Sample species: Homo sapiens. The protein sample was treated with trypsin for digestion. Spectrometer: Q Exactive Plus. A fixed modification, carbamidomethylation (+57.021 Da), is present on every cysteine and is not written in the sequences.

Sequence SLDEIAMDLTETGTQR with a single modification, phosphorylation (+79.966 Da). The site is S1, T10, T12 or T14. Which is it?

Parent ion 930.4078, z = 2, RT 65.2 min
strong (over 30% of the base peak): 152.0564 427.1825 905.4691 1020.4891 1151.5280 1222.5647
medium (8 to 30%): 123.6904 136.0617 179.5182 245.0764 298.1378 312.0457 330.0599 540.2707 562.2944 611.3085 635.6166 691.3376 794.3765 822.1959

S1 bears the modification, and the peptide is S(ph)LDEIAMDLTETGTQR. Localization to S1 is in line with y_9 at 1020.4891, y_10 at 1151.5280 and y_11 at 1222.5647; localization to T10 is not. With the modification on S1 there is a fit to y_9 at 1020.4891, y_10 at 1151.5280 and y_11 at 1222.5647; with it on T12 there is not. When tested against y_9 at 1020.4891, y_10 at 1151.5280 and y_11 at 1222.5647, the placement at S1 holds and the placement at T14 does not.

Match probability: 0.99
Labelled peaks:
562.2944 y_5
691.3376 y_6 +E
905.4691 y_8 +LT
1020.4891 y_9 +D
1151.5280 y_10 +M
1222.5647 y_11 +A
298.1378 b_3-H3PO4
427.1825 b_4-H3PO4
540.2707 b_5-H3PO4
611.3085 b_6-H3PO4
245.0764 DE internal